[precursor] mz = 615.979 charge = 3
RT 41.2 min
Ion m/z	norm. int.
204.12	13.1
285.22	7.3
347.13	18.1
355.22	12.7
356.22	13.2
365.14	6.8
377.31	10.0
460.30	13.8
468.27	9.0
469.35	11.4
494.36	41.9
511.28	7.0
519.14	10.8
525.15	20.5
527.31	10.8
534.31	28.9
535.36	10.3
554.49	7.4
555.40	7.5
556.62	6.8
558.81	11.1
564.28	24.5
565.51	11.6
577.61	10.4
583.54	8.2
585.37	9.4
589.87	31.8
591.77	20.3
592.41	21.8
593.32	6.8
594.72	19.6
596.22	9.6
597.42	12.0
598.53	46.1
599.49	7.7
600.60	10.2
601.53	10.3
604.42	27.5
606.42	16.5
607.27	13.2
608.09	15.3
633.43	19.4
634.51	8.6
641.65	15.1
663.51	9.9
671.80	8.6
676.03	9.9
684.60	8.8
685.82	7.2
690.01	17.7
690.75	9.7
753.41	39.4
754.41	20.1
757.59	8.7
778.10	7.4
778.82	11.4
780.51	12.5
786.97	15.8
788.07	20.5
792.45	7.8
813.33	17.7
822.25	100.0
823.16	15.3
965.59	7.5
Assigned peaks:
* 204.12 = y2
* 468.27 = b3
* 534.31 = y5
* 535.36 = y5 iso1
* 598.53 = b10-H2O²⁺
* 633.43 = y6
* 634.51 = y6 iso1
* 641.65 = y12²⁺
* 690.01 = y13²⁺
* 778.10 = y14-H2O²⁺
* 780.51 = y7
* 786.97 = y14²⁺
* 822.25 = b14²⁺
* 965.59 = b8
Candidate: C[+57.0215]LH[+57.0215]PLASETFVSKDGK (70%); or [+57.0215]-C[+57.0215]LHPLASETFVSKDGK (20%)
These differ only in where the modification sits.
Species: Mus musculus
Precursor neutral mass: 1844.915 Da

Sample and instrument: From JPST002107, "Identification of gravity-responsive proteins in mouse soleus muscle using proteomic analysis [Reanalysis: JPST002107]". The sample derives from Mus musculus. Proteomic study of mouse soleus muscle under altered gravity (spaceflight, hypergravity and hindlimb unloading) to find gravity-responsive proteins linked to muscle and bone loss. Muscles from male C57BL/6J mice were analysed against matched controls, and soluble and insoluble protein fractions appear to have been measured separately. Digest: trypsin. Note that the data were acquired on LTQ Orbitrap Elite with CID fragmentation. Fragment masses are of low resolution, good to about 0.5 m/z.